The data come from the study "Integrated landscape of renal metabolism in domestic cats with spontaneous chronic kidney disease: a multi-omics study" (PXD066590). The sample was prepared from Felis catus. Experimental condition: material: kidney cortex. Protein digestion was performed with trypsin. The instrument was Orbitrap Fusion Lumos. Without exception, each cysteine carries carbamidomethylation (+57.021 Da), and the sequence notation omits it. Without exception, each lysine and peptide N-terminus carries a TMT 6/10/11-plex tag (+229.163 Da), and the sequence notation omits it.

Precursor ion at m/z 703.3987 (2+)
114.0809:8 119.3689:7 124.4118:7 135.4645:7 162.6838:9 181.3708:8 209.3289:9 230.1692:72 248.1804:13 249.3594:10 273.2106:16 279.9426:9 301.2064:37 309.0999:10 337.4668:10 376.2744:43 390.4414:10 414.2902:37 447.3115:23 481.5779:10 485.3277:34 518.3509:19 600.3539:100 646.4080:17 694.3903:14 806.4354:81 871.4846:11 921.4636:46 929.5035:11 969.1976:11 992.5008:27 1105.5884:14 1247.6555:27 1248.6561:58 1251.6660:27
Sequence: ALAN(deam)CQAAK
Conf.: 99%
Modified residues: deamidation on N4 | Elemental formula: C54[13C]8H106N14[15N]2O18S | Theoretical neutral mass: 1404.7801 Da | Error: +2.0 ppm | Explained intensity: 68% | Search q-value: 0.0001 | Order taken from the database: none
Explained peaks: 230.1692 cleaved tag | 273.2106 a1+ | 301.2064 b1+ | 376.2744 y1+ | 414.2902 b2+ | 447.3115 y2+ | 485.3277 b3+ | 518.3509 y3+ | 600.3539 b4+ | 646.4080 y4+ | 694.3903 precursor-H2O++ | 806.4354 y5+ | 921.4636 y6+ | 992.5008 y7+ | 1105.5884 y8+